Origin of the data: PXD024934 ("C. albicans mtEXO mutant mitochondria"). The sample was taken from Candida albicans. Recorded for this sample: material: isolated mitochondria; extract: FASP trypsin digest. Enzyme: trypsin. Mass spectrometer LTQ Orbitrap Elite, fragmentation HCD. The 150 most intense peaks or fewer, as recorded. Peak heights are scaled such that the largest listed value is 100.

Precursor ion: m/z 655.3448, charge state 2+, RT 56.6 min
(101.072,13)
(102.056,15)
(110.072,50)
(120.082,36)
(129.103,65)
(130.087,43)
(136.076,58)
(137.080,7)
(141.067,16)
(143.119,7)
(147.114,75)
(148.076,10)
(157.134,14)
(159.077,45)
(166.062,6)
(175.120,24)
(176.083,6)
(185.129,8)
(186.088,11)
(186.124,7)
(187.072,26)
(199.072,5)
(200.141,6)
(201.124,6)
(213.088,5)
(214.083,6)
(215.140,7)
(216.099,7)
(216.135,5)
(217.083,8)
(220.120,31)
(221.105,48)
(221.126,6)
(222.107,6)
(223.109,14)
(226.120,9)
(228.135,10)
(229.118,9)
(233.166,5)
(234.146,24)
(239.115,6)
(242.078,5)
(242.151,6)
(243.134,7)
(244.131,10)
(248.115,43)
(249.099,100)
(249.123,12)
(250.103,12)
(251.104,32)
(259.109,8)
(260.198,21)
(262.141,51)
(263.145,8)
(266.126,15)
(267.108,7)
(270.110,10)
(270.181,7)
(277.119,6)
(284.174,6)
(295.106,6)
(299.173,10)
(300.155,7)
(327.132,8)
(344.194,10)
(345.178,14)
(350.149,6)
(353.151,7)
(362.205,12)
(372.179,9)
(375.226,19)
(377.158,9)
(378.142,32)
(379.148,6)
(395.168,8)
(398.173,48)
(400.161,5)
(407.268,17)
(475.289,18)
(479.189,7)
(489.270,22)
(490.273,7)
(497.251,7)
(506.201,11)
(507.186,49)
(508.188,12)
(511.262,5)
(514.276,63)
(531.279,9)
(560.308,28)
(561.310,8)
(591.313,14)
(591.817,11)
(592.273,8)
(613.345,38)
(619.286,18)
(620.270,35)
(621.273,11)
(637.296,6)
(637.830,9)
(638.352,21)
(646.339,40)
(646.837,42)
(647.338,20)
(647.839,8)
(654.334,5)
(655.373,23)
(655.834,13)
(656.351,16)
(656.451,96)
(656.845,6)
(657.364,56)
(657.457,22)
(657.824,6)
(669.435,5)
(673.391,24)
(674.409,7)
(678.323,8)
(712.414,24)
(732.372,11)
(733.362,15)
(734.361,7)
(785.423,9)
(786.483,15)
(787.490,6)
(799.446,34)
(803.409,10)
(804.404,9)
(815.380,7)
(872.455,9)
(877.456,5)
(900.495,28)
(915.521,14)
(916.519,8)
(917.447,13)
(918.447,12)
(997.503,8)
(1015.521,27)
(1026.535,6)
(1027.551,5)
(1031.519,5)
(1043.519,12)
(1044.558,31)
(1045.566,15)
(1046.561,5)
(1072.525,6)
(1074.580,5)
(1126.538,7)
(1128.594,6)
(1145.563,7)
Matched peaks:
101.072	a1
102.056	Imm-E
110.072	Imm-H
129.103	y1-H2O
130.087	y1-NH3
147.114	y1
157.134	internal LA-CO
185.129	internal LA
186.088	internal AN
200.141	internal NL-CO
201.124	internal LD-CO
215.140	internal EL-CO
228.135	internal NL
229.118	internal LD
239.115	internal HE-CO
243.134	internal EL
244.131	y2-H2O
248.115	b2-H2O
249.099	b2-NH3
250.103	b2-NH3 isotope
262.141	y2
263.145	y2 isotope
266.126	b2
267.108	internal HE
299.173	internal LAN
372.179	internal EEL
375.226	y3
377.158	b3-H2O
378.142	b3-NH3
379.148	b3-NH3 isotope
395.168	b3
489.270	y4
490.273	y4 isotope
506.201	b4-H2O
507.186	b4-NH3
508.188	b4-NH3 isotope
514.276	y9-NH3++
560.308	y5
561.310	y5 isotope
591.313	y10++
591.817	y10++ isotope
619.286	b5-H2O
620.270	b5-NH3
621.273	b5-NH3 isotope
637.296	b5
646.339	precursor-H2O++
646.837	precursor-NH3++
647.338	precursor-NH3++ isotope
647.839	precursor-NH3++ 2nd isotope
673.391	y6
732.372	b6-H2O
733.362	b6-NH3
734.361	b6-NH3 isotope
786.483	y7
787.490	y7 isotope
803.409	b7-H2O
915.521	y8
916.519	y8 isotope
917.447	b8-H2O
918.447	b8-H2O isotope
1031.519	b9-NH3
1044.558	y9
1045.566	y9 isotope
1046.561	y9 2nd isotope
1145.563	b10-H2O
Interpretation: QHEELLANLDK
Certainty: 0.99
PTMs: none | Elemental formula: C56H92N16O20 | Theoretical neutral mass: 1308.6674 Da | Share of listed intensity explained: 50% | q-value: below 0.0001 | Order taken from the database: none